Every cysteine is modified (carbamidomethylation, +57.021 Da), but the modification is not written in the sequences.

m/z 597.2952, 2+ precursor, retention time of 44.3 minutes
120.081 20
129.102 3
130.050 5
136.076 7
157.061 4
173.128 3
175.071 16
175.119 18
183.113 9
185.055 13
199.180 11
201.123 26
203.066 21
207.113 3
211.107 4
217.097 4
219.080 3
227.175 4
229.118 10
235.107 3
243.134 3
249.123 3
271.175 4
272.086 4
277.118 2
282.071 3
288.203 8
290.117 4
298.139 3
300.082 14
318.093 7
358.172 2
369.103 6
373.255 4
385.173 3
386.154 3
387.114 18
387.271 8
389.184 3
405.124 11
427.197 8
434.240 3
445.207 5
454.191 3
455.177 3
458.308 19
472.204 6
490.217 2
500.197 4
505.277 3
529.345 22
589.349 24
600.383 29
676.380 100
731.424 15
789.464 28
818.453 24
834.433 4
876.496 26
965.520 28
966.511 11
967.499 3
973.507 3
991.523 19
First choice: DSDSLSMAVLR
P(correct): 99%
Molecular formula: C48H84N14O19S
Precursor error: +0.0 ppm
Explained intensity: 59%
Bonds covered: 9 of 10
Protein: Serine protease HTRA4 (HTRA4, P83105)
Residues: 451-461
Organism: Homo sapiens
Measured neutral mass: 1192.576 Da
Residues whose order the peaks leave open: D1-S2
Ion assignments:
120.081 20 n/a
129.102 3 n/a
130.050 5 n/a
136.076 7 n/a
157.061 4 n/a
173.128 3 int(SL-CO)
175.071 16 a2
175.119 18 y1
183.113 9 int(SL-H2O)
185.055 13 b2-H2O
199.180 11 n/a
201.123 26 int(SL)
203.066 21 b2
207.113 3 n/a
211.107 4 n/a
217.097 4 n/a
219.080 3 int(SM)
227.175 4 n/a
229.118 10 n/a
235.107 3 n/a
243.134 3 n/a
249.123 3 n/a
271.175 4 y2-NH3
272.086 4 n/a
277.118 2 n/a
282.071 3 n/a
288.203 8 y2
290.117 4 int(SMA)
298.139 3 n/a
300.082 14 b3-H2O
318.093 7 b3
358.172 2 n/a
369.103 6 n/a
373.255 4 n/a
385.173 3 n/a
386.154 3 n/a
387.114 18 b4-H2O
387.271 8 y3
389.184 3 int(SMAV)
405.124 11 b4
427.197 8 n/a
434.240 3 n/a
445.207 5 n/a
454.191 3 n/a
455.177 3 n/a
458.308 19 y4
472.204 6 n/a
490.217 2 n/a
500.197 4 b5-H2O
505.277 3 n/a
529.345 22 n/a
589.349 24 y5
600.383 29 n/a
676.380 100 y6
731.424 15 n/a
789.464 28 y7
818.453 24 n/a
834.433 4 n/a
876.496 26 y8
965.520 28 n/a
966.511 11 n/a
967.499 3 n/a
973.507 3 y9-H2O
991.523 19 y9

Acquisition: This one is from Homo sapiens. The method of fragmentation was HCD.